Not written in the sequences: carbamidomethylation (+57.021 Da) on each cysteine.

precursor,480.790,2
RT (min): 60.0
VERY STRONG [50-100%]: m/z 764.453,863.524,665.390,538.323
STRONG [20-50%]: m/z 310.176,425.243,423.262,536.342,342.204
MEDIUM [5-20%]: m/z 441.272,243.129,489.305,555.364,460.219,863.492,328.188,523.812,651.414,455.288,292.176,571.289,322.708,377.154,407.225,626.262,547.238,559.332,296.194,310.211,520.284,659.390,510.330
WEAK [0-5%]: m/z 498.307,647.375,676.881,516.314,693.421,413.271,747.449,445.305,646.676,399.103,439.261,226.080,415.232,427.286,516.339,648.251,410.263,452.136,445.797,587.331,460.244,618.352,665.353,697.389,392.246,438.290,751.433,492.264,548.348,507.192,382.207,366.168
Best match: PVVEIIYK (99%)
Formula: C47H77N9O12
Theoretical neutral mass: 959.5692 Da
Explained intensity: 69%
Observed mass: 959.565 Da
Specificity: one end was not made by the enzyme
Order not shown by the fragments: Y7-K8
Assignments: 296.19 b3+ | 310.18 y2+ | 328.19 internal VVE | 342.20 internal VEI | 407.23 b4-H2O+ | 423.26 y3+ | 425.24 b4+ | 441.27 internal VVEI | 455.29 internal VEII | 510.33 a5+ | 536.34 y4+ | 538.32 b5+ | 647.38 y5-H2O+ | 651.41 b6+ | 665.39 y5+ | 764.45 y6+ | 863.52 y7+

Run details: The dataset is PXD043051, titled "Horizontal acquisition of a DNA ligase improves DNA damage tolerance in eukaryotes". The sample is from Adineta vaga. Recorded for this sample: material: whole animal soluble protein extract. The peptides come from proteins digested with trypsin. Instrument: timsTOF Pro.